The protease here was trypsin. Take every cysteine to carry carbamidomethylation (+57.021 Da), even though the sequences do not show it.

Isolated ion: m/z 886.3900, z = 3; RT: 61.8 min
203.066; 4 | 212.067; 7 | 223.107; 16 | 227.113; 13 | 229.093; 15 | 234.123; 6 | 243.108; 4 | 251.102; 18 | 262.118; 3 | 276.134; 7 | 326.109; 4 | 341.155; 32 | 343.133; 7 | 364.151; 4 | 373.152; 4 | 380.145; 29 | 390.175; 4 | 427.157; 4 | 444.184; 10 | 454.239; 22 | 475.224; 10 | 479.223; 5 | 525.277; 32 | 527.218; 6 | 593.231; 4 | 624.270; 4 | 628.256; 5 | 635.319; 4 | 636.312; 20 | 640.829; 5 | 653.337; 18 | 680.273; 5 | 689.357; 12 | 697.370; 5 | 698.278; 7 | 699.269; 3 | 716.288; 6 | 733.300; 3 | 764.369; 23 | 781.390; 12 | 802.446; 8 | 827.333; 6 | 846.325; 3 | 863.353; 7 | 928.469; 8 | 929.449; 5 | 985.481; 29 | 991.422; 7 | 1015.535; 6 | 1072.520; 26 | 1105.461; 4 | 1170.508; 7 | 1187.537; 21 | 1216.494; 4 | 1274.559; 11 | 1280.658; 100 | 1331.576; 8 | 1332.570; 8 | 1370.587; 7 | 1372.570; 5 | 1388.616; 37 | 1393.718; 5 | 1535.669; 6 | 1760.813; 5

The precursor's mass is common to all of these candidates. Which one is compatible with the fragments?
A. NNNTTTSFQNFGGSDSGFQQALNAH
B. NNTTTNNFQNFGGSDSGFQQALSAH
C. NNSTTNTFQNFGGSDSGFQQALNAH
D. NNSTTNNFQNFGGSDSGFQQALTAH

The peptide is NNNTTTSFQNFGGSDSGFQQALNAH (A). Matching b and y ions: 18 for A, 2 for B, 16 for C and 2 for D.

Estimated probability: 0.99
What each peak is:
  1388.616 y_14
  525.277 y_5
  341.155 y_3
  985.481 y_9
  1072.520 y_10
  764.369 y_7-NH3
  454.239 y_4
  1187.537 y_11
  636.312 y_6-NH3
  653.337 y_6
  229.093 b_2
  227.113 y_2
  781.390 y_7
  1274.559 y_12
  444.184 b_4
  928.469 y_8
  1332.570 y_13 isotope
  1331.576 y_13
  1170.508 y_11-NH3
  863.353 b_8-NH3
  276.134 int(FQ)
  1370.587 y_14-H2O
  212.067 b_2-NH3
  991.422 b_9-NH3
  343.133 b_3
  716.288 b_7-NH3
  234.123 int(NF-CO)
  527.218 b_5-H2O
  1535.669 y_15
  628.256 b_6-H2O
  326.109 b_3-NH3
  390.175 int(FQN)
  243.108 int(QN)
  427.157 b_4-NH3
  203.066 int(SD)
  1105.461 b_10-NH3
  733.300 b_7
  262.118 int(NF)